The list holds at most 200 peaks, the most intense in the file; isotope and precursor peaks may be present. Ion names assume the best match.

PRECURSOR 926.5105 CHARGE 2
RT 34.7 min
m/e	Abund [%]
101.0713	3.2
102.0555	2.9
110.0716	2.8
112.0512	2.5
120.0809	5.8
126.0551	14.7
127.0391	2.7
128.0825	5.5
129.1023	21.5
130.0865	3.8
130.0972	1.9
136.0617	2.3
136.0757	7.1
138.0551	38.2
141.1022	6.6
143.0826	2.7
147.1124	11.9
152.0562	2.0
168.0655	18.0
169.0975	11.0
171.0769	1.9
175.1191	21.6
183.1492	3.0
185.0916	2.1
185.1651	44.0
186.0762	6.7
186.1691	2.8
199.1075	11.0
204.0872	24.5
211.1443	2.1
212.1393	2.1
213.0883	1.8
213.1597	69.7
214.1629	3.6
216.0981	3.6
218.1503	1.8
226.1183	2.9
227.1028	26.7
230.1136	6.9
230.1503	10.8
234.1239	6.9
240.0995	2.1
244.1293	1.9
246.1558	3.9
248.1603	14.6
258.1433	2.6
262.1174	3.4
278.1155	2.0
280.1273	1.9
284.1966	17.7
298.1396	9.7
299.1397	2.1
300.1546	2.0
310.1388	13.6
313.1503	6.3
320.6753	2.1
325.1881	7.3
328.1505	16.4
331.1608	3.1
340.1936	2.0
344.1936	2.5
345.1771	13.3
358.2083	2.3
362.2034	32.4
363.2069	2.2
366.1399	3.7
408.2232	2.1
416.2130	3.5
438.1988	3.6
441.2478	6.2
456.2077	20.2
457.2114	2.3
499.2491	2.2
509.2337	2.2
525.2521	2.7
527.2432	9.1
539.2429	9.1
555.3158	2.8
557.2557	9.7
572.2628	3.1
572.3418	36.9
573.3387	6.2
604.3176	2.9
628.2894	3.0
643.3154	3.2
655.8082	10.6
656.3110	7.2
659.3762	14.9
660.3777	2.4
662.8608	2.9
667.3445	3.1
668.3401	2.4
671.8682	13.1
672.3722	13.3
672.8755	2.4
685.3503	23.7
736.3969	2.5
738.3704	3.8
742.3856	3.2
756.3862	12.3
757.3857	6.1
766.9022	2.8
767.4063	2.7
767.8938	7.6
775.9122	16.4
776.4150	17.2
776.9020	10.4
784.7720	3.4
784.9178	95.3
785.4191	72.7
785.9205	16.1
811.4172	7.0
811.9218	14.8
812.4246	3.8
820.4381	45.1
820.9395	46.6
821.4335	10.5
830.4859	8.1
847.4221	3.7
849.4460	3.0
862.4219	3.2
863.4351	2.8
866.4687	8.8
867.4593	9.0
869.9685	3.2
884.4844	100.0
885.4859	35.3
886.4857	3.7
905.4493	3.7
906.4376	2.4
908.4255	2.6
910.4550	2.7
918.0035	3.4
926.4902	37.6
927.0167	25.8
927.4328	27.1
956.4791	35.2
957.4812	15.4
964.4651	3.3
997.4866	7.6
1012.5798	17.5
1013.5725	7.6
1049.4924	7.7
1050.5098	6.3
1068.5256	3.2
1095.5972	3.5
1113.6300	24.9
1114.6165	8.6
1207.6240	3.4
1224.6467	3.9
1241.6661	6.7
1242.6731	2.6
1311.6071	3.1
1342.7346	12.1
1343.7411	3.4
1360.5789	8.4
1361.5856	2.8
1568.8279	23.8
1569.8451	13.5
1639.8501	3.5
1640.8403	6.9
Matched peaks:
- 884.4844: y(8)
- 784.9178: y(14)++
- 785.4191: y(14)++ isotope
- 213.1597: b(2)
- 820.9395: y(15)++ isotope
- 820.4381: y(15)++
- 185.1651: a(2)
- 572.3418: y(5)
- 885.4859: y(8) isotope
- 362.2034: y(3)
- 227.1028: int. PE
- 1113.6300: y(10)
- 1568.8279: y(14)
- 685.3503: int. PETQTK
- 129.1023: y(1)-H2O
- 456.2077: int. PETQ
- 284.1966: b(3)
- 1012.5798: y(9)
- 776.4150: y(14)-H2O++ isotope
- 328.1505: int. PET
- 775.9122: y(14)-H2O++
- 785.9205: y(14)++ 2nd isotope
- 659.3762: y(6)
- 811.9218: y(15)-NH3++
- 248.1603: y(2)
- 310.1388: int. PET-H2O
- 672.3722: y(12)++ isotope
- 345.1771: y(3)-NH3
- 671.8682: y(12)++
- 1342.7346: y(12)
- 147.1124: y(1)
- 199.1075: int. PE-CO
- 169.0975: int. AP
- 230.1503: y(2)-H2O
- 557.2557: int. PETQT
- 298.1396: int. APE
- 867.4593: y(8)-NH3
- 866.4687: y(8)-H2O
- 325.1881: int. PIN
- 230.1136: int. TQ
- 141.1022: int. AP-CO
- 313.1503: int. PQS
- 441.2478: int. KPQS
- 1224.6467: y(11)-NH3
- 812.4246: y(15)-NH3++ isotope
- 130.0865: y(1)-NH3
- 886.4857: y(8) 2nd isotope
- 214.1629: b(2) isotope
- 216.0981: int. QS
- 1639.8501: y(15)
- 918.0035: precursor-NH3++
- 1343.7411: y(12) isotope
- 101.0713: Imm-Q
- 869.9685: y(16)++
- 331.1608: int. TQT
- 183.1492: int. PI-CO
- 102.0555: Imm-E
- 662.8608: y(12)-H2O++
- 226.1183: int. PQ
- 186.1691: a(2) isotope
- 555.3158: y(5)-NH3
- 736.3969: y(13)++
- 344.1936: y(3)-H2O
- 660.3777: y(6) isotope
- 672.8755: y(12)++ 2nd isotope
- 457.2114: int. PETQ isotope
- 358.2083: int. QTK
- 363.2069: y(3) isotope
- 299.1397: int. APE isotope
- 185.0916: int. SP
- 211.1443: int. PI
- 280.1273: int. APE-H2O
Call: IVAPETQTKPQSPINTK, 99%
PTMs: none
Chemical formula: C81H138N22O27
Theoretical neutral mass: 1851.0102 Da
Intensity explained: 65%
Bonds covered: 13 of 16
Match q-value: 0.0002
Order taken from the database: T6-Q7, P10-Q11, P13-I14

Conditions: Source organism: Drosophila melanogaster. Enzymatic digestion was performed using trypsin. MS/MS on Q Exactive, fragmentation by HCD.